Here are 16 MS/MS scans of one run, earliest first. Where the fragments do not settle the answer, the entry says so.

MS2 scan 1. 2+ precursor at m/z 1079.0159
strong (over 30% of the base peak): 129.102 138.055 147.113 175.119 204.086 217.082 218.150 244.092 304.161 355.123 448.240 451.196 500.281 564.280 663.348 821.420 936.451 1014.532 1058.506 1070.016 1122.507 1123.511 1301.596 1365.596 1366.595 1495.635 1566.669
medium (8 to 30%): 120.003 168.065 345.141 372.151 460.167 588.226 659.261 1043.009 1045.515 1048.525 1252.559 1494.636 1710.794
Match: ERFGIVTSSAGTGTTEDTEAK
Probability: 90%
Molecular formula: C89H145N25O37 | Residues whose order the peaks leave open: E1-R2, F3-D17, T18-E19
Explained peaks: y_1 at 147.113 | y_2 at 218.150 | y_4 at 448.240 | y_19^2 at 936.451 | y_1-H2O at 129.102 | prec-H2O^2 at 1070.016

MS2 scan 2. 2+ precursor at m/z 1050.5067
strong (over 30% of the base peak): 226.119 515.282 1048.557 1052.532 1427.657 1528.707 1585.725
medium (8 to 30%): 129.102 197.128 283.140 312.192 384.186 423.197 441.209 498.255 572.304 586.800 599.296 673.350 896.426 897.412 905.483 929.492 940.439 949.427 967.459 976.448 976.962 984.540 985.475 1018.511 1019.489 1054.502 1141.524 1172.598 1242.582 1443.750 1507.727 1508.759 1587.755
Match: M[Oxidation]PPRTPAEASSTGQTGPQSAL
Probability: 99%
Molecular formula: C86H142N26O33S | Residues whose order the peaks leave open: M1-R4, P6-E8, G13-Q14, P17-S19, A20-L21
Explained peaks: y_5 at 515.282 | y_6 at 572.304 | y_7 at 673.350 | b_4 at 498.255 | b_5 at 599.296 | b_8 at 896.426 | b_9 at 967.459 | b_10 at 1054.502 | b_11 at 1141.524 | b_12 at 1242.582 | b_14 at 1427.657 | b_15 at 1528.707 | b_16 at 1585.725 | b_19^2 at 949.427 | b_18-NH3^2 at 897.412 | b_19-H2O^2 at 940.439 | b_20-NH3^2 at 976.448 | prec-CH4SO^2 at 1018.511 | internal PQ at 226.119 | internal GPQ at 283.140 | internal QTGP at 384.186

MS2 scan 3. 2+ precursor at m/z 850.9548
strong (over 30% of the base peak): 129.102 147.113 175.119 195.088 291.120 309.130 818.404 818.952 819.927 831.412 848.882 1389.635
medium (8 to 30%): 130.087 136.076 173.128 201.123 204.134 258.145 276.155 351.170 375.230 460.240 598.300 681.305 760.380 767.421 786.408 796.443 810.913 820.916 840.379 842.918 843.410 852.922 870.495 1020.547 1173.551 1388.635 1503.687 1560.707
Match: RSM[Oxidation]GGAAIAPPTSLVEK
Probability: 90%
Molecular formula: C72H125N21O24S | Residues whose order the peaks leave open: R1-I8, P10-V15
Explained peaks: y_1 at 147.113 | y_2 at 276.155 | y_8 at 870.495 | b_8 at 760.380 | b_9 at 831.412 | y_1-H2O at 129.102 | y_1-NH3 at 130.087 | y_2-H2O at 258.145 | b_9-CH4SO at 767.421 | b_13-H2O^2 at 598.300 | prec-CH4SO^2 at 818.952

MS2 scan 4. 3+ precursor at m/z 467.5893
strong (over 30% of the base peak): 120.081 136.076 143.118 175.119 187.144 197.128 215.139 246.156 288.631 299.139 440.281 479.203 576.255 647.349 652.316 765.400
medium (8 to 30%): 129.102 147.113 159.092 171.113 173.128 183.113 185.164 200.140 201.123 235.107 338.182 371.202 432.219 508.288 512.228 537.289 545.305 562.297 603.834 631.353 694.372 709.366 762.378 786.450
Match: QVLQGLDYLHSK
Probability: 90%
Molecular formula: C63H101N17O19 | Residues whose order the peaks leave open: Q1-L6, Y8-L9, H10-S11
Explained peaks: y_1 at 147.113 | y_3 at 371.202 | y_5 at 647.349 | y_6 at 762.378 | y_1-H2O at 129.102 | b_5-H2O at 508.288 | a_2 at 200.140 | Imm-Y at 136.076

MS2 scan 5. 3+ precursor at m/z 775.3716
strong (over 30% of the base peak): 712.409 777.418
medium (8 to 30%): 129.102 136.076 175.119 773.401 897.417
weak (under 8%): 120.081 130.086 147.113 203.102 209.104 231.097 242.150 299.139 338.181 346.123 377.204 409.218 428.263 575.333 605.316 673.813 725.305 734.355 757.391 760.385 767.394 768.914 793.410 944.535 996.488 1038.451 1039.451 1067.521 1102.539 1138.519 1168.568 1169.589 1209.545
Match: SAKPVGPEDM[Oxidation]GATAVYELDTEK
Probability: 90%
Molecular formula: C99H158N24O38S | Residues whose order the peaks leave open: S1-V5, G6-A12, L18-D19, T20-E21
Explained peaks: y_1 at 147.113 | y_3 at 377.204 | y_5 at 605.316 | y_6 at 734.355 | y_7 at 897.417 | y_8 at 996.488 | y_9 at 1067.521 | y_10 at 1168.568 | b_5^2 at 242.150 | y_1-H2O at 129.102 | y_1-NH3 at 130.086 | b_12-H2O at 1138.519 | Imm-Y at 136.076

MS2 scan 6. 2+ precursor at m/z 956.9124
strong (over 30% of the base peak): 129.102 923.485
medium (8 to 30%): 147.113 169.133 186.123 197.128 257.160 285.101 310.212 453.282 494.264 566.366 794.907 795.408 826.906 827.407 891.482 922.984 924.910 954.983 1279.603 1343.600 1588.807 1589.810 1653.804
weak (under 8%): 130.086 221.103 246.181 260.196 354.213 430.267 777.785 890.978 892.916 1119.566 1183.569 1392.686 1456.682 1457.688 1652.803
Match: HM[Oxidation]SEFM[Oxidation]EC[Carbamidomethyl]NLNELVK
Probability: 90%
Molecular formula: C79H125N21O28S3 | Residues whose order the peaks leave open: H1-M2, S3-E12
Explained peaks: y_1 at 147.113 | y_2 at 246.181 | b_2 at 285.101 | b_12^2 at 777.785 | y_1-H2O at 129.102 | y_1-NH3 at 130.086 | b_2-CH4SO at 221.103 | prec-CH4SO^2 at 924.910

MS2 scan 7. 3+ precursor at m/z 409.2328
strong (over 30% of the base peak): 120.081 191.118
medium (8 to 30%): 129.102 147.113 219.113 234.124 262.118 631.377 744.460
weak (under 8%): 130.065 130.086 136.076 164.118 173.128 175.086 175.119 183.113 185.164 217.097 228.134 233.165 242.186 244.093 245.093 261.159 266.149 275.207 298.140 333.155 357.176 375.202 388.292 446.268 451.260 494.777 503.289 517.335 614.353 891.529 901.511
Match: LVGATATSSPPPK
Probability: 60%
Alternatives: SLHEKLKQDK (confidence 5%)
Different peptides fit this precursor.
Explained peaks (first sequence): y_1 at 147.113 | b_7 at 614.353 | y_1-H2O at 129.102 | y_1-NH3 at 130.086 | a_2 at 185.164 | a_3 at 242.186

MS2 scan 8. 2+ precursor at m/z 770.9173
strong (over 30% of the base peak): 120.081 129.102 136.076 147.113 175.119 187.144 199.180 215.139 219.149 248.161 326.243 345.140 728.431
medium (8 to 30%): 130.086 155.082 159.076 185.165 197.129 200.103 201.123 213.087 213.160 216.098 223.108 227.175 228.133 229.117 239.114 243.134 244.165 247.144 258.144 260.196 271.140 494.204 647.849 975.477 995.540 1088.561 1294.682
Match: FVEGLYKVELDTK
Probability: 65%
Alternatives: FVEGIYKVEIDTK (confidence 25%)
Mass alone cannot separate the I and L versions.
Explained peaks (first sequence): y_1 at 147.113 | y_2 at 248.161 | y_8 at 995.540 | y_11 at 1294.682 | y_11^2 at 647.849 | b_2 at 247.144 | y_1-H2O at 129.102 | y_1-NH3 at 130.086 | a_2 at 219.149 | Imm-F at 120.081 | Imm-Y at 136.076

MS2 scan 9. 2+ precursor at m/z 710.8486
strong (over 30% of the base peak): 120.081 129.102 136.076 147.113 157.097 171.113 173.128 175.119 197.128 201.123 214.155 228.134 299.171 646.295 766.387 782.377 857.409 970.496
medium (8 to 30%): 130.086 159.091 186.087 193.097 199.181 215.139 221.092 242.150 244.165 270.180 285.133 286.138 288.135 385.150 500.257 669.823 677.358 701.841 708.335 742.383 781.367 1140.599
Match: QLVDAWIEM[Oxidation]GSR
Probability: 60%
Explained peaks: y_1 at 175.119 | y_6 at 708.335 | b_2 at 242.150 | a_2 at 214.155 | prec-H2O^2 at 701.841 | Imm-W at 159.091

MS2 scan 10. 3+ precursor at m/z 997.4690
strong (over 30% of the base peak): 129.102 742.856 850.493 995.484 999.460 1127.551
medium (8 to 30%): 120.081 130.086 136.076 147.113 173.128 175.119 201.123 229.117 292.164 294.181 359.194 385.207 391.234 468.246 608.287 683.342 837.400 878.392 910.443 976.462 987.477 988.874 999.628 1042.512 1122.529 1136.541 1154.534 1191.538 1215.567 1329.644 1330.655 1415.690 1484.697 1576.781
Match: YKVEYPIM[Oxidation]YSTDPENGHIFNC[Carbamidomethyl]IQR
Probability: 90%
Molecular formula: C133H196N34O41S2 | Residues whose order the peaks leave open: Y1-K2, E4-Y5, P6-D12, P13-I18, F19-Q23
Explained peaks: y_1 at 175.119 | y_6 at 837.400 | y_12 at 1484.697 | y_12^2 at 742.856 | y_19^2 at 1154.534 | b_2 at 292.164 | b_3 at 391.234 | b_5 at 683.342 | y_9-NH3 at 1127.551 | y_19-CH4SO^2 at 1122.529 | Imm-F at 120.081 | Imm-Y at 136.076

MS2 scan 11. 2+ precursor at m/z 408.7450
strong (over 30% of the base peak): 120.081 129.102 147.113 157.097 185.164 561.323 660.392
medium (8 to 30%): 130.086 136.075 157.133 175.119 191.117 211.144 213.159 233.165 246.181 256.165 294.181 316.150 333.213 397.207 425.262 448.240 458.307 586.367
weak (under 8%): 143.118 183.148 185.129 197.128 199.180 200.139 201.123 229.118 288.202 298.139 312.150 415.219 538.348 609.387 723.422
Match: GVVLDSVK
Probability: 99%
Molecular formula: C36H65N9O12 | Residues whose order the peaks leave open: G1-V2
Explained peaks: y_1 at 147.113 | y_2 at 246.181 | y_3 at 333.213 | y_4 at 448.240 | y_5 at 561.323 | y_6 at 660.392 | b_2 at 157.097 | b_3 at 256.165 | y_1-NH3 at 130.086 | a_2 at 129.102 | internal VL-CO at 185.164 | internal LD-CO at 201.123 | internal VL at 213.159 | internal LD at 229.118 | internal LDS-H2O at 298.139 | internal LDS at 316.150 | internal VLDS at 415.219

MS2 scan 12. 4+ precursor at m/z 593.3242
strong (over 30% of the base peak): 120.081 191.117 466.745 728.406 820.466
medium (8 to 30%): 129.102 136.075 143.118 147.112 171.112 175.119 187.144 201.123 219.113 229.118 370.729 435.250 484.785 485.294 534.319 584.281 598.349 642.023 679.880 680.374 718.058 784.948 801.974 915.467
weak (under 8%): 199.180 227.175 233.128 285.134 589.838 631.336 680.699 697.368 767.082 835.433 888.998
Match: AFLDFHALPYQVVEVNPVRR
Probability: 99%
Molecular formula: C111H168N30O28 | Residues whose order the peaks leave open: L3-D4, V15-R19
Explained peaks: y_1 at 175.119 | y_6^2 at 370.729 | y_7^2 at 435.250 | y_8^2 at 484.785 | y_9^2 at 534.319 | y_10^2 at 598.349 | y_11^2 at 679.880 | y_12^2 at 728.406 | y_13^2 at 784.948 | y_14^2 at 820.466 | y_15^2 at 888.998 | y_16^3 at 642.023 | y_18^3 at 718.058 | y_19^3 at 767.082 | b_2 at 219.113 | b_8 at 915.467 | y_10-NH3^2 at 589.838 | a_2 at 191.117 | internal LD-CO at 201.123 | internal LD at 229.118 | internal FH at 285.134 | Imm-F at 120.081 | Imm-Y at 136.075

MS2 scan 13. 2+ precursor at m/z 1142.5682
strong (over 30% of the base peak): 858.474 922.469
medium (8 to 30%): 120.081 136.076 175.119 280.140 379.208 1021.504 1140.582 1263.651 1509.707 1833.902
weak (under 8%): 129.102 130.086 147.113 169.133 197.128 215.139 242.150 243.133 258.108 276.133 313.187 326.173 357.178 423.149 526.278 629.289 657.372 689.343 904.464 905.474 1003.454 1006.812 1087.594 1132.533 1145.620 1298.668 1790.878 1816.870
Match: ELFQEM[Oxidation]NIELVPPYM[Oxidation]IASK
Probability: 60%
Explained peaks: y_1 at 147.113 | y_8 at 922.469 | y_11 at 1263.651 | y_17^2 at 1021.504 | b_2 at 243.133 | y_1-H2O at 129.102 | y_1-NH3 at 130.086 | y_8-CH4SO at 858.474 | y_8-H2O at 904.464 | b_5-H2O at 629.289 | b_8-H2O at 1003.454 | b_11-CH4SO at 1298.668 | a_2 at 215.139 | internal VP-CO at 169.133 | internal VP at 197.128 | internal QE at 258.108 | internal FQ at 276.133 | internal NIE at 357.178 | Imm-F at 120.081 | Imm-Y at 136.076 | y_8-H2O M+1 at 905.474

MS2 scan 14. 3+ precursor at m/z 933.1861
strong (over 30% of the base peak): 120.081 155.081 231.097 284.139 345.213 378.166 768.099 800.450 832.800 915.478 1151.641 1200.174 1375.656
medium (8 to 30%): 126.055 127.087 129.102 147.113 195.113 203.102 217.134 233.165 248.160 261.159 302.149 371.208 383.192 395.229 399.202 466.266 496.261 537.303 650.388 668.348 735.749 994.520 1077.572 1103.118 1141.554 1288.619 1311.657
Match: GPFPPPPPLPLAAPLPHSVPDSSALPTK
Probability: 90%
Molecular formula: C133H205N31O35 | Residues whose order the peaks leave open: G1-P2, P7-L15, P16-V19, P20-L25
Explained peaks: y_1 at 147.113 | y_2 at 248.160 | y_3 at 345.213 | y_9 at 915.478 | y_13^2 at 668.348 | y_22^2 at 1103.118 | y_23^2 at 1151.641 | y_24^2 at 1200.174 | y_25^3 at 832.800 | b_2 at 155.081 | b_3 at 302.149 | b_4 at 399.202 | y_1-H2O at 129.102 | b_3-H2O at 284.139 | a_2 at 127.087 | a_4 at 371.208 | Imm-F at 120.081

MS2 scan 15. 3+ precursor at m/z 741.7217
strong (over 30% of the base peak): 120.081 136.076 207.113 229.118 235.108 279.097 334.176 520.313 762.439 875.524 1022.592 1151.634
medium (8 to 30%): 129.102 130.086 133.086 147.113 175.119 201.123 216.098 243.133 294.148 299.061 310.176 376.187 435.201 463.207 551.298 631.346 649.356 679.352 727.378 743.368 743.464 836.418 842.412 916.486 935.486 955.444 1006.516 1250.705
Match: YDLPPYAANIVAVSQDVLM[Oxidation]K
Probability: 90%
Molecular formula: C101H159N23O31S | Residues whose order the peaks leave open: Y1-D2, P4-V11, S14-L18
Explained peaks: y_1 at 147.113 | y_2 at 294.148 | y_7 at 836.418 | y_8 at 935.486 | y_9 at 1006.516 | y_17^2 at 916.486 | b_2 at 279.097 | y_1-H2O at 129.102 | y_1-NH3 at 130.086 | Imm-Y at 136.076

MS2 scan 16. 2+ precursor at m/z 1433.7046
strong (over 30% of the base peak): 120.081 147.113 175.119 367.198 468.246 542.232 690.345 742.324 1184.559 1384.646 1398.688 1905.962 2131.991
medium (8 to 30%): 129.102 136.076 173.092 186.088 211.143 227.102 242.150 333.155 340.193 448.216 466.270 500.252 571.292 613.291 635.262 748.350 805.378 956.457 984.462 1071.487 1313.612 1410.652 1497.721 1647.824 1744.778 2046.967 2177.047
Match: AVEQGGAFSNPETLDLYRDIPELQGF
Probability: 60%
Explained peaks: y_6 at 690.345 | y_16 at 1905.962 | b_7 at 613.291 | b_20 at 2177.047 | y_3-H2O at 333.155 | b_14-NH3 at 1384.646 | b_19-NH3 at 2046.967 | internal GGA at 186.088 | internal PELQ at 468.246 | Imm-F at 120.081 | Imm-Y at 136.076

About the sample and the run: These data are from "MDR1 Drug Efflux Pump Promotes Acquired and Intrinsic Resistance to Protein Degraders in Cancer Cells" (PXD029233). The sample under study is from Homo sapiens. Experimental condition: strain: SUM159; material: cancer cells; resistance: MZ1-resistant; extract: total proteome. Digest: trypsin. Fragmentation mode: HCD.